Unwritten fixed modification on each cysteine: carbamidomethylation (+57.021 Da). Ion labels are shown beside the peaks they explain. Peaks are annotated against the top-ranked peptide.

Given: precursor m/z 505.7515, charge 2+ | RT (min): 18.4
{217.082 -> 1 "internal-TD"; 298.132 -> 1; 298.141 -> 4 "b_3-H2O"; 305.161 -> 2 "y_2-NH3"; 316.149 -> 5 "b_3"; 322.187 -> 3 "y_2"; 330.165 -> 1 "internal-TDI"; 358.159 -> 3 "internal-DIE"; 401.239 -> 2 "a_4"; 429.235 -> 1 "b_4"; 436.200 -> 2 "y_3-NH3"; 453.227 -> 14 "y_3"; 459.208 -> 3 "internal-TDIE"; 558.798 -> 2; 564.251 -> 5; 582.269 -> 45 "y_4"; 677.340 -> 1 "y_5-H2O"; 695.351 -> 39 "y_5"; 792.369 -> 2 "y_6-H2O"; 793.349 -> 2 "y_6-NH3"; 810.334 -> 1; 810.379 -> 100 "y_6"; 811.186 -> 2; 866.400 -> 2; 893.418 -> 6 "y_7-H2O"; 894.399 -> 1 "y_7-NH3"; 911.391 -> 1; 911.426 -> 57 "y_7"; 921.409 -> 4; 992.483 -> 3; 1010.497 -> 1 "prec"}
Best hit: VTDIEMFR - very strong, 99%
Chemical formula: C44H71N11O14S
Mass error: -1.8 ppm
Intensity explained: 93%
Cleavages seen: 6 of 7
Protein match: Elongation factor Tu (tuf, B2UQY9)
Location: 256-263
Organism: Akkermansia muciniphila
Measured neutral mass: 1009.488 Da
Residues whose order the peaks leave open: F7-R8

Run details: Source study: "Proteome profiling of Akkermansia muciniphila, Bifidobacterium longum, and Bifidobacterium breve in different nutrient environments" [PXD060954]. Origin (species): Akkermansia muciniphila ATCC BAA-835. Experimental condition: strain: ATCC BAA-835; treatment: monoculture; medium: BHI base medium; material: cell pellet; time: 24 h. Proteins were proteolysed with trypsin. Measured on timsTOF Pro.